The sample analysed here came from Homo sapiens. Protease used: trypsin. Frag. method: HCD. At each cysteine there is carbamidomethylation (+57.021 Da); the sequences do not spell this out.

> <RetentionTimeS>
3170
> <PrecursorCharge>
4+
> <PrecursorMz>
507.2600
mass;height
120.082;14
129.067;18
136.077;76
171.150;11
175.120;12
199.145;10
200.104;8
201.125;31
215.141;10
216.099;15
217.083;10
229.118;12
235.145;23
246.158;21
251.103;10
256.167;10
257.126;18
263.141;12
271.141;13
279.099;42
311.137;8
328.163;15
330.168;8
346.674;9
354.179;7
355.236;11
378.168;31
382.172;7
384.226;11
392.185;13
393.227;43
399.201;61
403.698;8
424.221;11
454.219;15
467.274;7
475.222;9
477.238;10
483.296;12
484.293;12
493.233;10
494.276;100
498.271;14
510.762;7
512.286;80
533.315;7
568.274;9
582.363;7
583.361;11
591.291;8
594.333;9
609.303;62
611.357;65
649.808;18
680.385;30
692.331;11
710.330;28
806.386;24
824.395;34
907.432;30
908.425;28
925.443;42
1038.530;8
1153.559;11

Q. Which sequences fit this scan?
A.
* GAQAAIVVYDITNTDTFAR	probable

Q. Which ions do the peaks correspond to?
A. 120.082 Imm-F; 129.067 b2; 136.077 Imm-Y; 171.150 internal-VV-CO; 175.120 y1; 199.145 internal-VV; 200.104 internal-AQ; 201.125 internal-DI-CO; 215.141 internal-IT; 216.099 internal-TN; 217.083 internal-TD; 229.118 internal-DI; 235.145 internal-VY-CO; 246.158 y2; 251.103 internal-YD-CO; 256.167 internal-AAI; 257.126 b3; 263.141 internal-VY; 271.141 internal-AQA; 279.099 internal-YD; 311.137 b4-NH3; 328.163 b4; 330.168 internal-DIT; 346.674 y6-H2O 2+; 355.236 internal-AAIV; 378.168 internal-VYD; 382.172 b5-NH3; 384.226 internal-QAAI; 392.185 internal-YDI; 393.227 y3; 399.201 b5; 403.698 y7-H2O 2+; 454.219 y8-H2O 2+; 477.238 internal-VVYD; 484.293 a6; 493.233 internal-YDIT; 494.276 y4; 510.762 y9-H2O 2+; 512.286 b6; 568.274 y10-H2O 2+; 583.361 a7; 591.291 y5-H2O; 594.333 b7-NH3; 609.303 y5; 611.357 b7; 649.808 y11-H2O 2+; 806.386 y7-H2O; 824.395 y7; 907.432 y8-H2O; 908.425 y8-NH3; 925.443 y8; 1038.530 y9; 1153.559 y10

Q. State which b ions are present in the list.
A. b2, b3, b4, b5, b6 and b7.

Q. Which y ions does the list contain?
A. y1, y2, y3, y4, y5, y7, y8, y9 and y10.

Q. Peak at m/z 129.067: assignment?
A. The ion b2 gives the peak at m/z 129.067; it corresponds to the first 2 residues (GA), charge 1+.

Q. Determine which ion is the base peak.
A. That peak, m/z 494.276, is y4: the last 4 residues (TFAR), charge 1+.